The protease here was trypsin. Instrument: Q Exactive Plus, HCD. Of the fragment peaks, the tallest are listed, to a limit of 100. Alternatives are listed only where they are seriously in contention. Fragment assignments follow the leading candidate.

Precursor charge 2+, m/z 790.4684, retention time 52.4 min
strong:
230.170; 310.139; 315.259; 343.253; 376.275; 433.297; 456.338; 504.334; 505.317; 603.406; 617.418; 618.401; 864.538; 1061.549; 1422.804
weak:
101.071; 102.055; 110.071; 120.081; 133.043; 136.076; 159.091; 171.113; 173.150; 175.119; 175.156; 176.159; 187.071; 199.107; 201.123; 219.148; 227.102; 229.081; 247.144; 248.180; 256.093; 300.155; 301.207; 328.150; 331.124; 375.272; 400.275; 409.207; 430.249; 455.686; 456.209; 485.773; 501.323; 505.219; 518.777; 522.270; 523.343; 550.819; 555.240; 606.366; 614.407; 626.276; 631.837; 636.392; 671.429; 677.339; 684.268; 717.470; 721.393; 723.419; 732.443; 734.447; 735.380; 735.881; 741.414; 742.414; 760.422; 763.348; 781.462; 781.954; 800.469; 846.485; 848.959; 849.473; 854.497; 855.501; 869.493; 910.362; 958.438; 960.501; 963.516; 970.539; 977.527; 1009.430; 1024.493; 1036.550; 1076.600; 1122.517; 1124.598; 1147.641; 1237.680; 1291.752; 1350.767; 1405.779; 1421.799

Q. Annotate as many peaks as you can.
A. y1 +K[TMT6plex] 376.275, y2 +G 433.297, y3 +A 504.334, y4 +I 617.418, y5 +D 732.443, y6 +N 846.485, y7 +M 977.527, y8 +F 1124.598, y9 +L 1237.680, b1 +[TMT6plex]-I 343.253, b2 +L 456.338, b3 +F 603.406, b4 +M 734.447, b6 +ND 963.516, b7 +I 1076.600, b8 +A 1147.641, y7-NH3 960.501, a1 315.259, p-H2O^2 781.462, p-NH3^2 781.954, internal-DIA 300.155, immonium F 120.081, whole tag 230.170

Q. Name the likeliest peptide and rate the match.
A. [TMT6plex]-ILFMNDIAGK[TMT6plex] (confidence 0.99)